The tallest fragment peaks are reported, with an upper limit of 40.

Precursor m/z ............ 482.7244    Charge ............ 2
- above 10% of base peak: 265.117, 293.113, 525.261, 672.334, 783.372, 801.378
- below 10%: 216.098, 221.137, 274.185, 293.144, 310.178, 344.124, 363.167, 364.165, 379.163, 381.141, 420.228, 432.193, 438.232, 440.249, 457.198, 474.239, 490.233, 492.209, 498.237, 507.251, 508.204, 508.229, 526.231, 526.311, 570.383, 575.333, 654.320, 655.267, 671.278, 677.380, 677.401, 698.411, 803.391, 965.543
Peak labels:
310.18,y2 +YK
438.23,y3 +Q
525.26,y4 +S
672.33,y5 +F
801.38,y6 +E
293.11,b2 +YE
655.27,b5 +FSQ
293.14,y2-NH3
507.25,y4-H2O
654.32,y5-H2O
783.37,y6-H2O
265.12,a2
216.10,int SQ
363.17,int FSQ
379.16,int SQY
492.21,int EFSQ
526.23,int FSQY
Peptide: YEFSQYK (0.99)
Chemical formula: C46H61N9O14
Monoisotopic mass: 963.4338 Da
Matched intensity: 72%
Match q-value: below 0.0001
Protein match: Hypothetical lipoprotein (Fjoh_0069, A5FNV5)
Organism: Flavobacterium johnsoniae
Neutral mass: 963.434 Da
Residues the ladder does not order: Y6-K7

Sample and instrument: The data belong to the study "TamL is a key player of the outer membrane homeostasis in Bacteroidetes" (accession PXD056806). The sample was prepared from Flavobacterium johnsoniae. Recorded for this sample: medium: CYE medium. Proteolytic enzyme: trypsin. Spectra were acquired on timsTOF Pro.